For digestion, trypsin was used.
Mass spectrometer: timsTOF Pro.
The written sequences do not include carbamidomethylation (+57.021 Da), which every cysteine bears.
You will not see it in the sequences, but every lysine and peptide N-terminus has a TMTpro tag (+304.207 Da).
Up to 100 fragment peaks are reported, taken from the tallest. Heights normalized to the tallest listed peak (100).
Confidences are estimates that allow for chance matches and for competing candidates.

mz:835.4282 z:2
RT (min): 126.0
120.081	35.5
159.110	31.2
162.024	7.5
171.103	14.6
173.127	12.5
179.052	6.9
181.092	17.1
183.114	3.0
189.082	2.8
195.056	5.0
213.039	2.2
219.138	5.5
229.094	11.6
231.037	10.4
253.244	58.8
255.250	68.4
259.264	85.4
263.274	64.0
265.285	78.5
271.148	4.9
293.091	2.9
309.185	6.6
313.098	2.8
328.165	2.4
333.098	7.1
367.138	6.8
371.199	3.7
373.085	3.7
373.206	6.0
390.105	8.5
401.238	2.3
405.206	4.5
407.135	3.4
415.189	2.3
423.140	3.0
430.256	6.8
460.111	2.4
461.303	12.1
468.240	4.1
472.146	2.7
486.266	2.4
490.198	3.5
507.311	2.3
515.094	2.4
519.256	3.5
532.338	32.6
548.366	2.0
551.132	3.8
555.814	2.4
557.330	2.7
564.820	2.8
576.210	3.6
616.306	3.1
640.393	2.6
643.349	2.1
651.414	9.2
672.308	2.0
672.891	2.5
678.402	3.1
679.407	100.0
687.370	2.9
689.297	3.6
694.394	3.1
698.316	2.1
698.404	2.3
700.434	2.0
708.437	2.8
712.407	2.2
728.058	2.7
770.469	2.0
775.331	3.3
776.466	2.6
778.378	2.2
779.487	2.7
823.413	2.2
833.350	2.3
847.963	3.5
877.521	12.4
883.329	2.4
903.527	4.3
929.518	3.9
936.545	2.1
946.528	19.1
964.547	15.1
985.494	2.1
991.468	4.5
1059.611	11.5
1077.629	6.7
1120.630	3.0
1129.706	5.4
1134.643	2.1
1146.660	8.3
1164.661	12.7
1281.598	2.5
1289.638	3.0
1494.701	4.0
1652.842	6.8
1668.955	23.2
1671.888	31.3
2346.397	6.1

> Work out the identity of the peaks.
679.407 is b4 | 120.081 is imm. F | 532.338 is b3 | 946.528 is b7-H2O | 964.547 is b7 | 1164.661 is b9 | 877.521 is b6 | 461.303 is b2 | 1059.611 is b8-H2O | 651.414 is a4 | 390.105 is y3-NH3 | 1146.660 is b9-H2O | 179.052 is y1 | 1077.629 is b8 | 991.468 is y9 | 576.210 is y5-NH3 | 689.297 is y6-NH3 | 407.135 is y3 | 775.331 is y7-H2O | 293.091 is y2 | 776.466 is b5 | 328.165 is int. VNN | 936.545 is a7

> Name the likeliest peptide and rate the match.
GVAFPTSISVNNC 0.99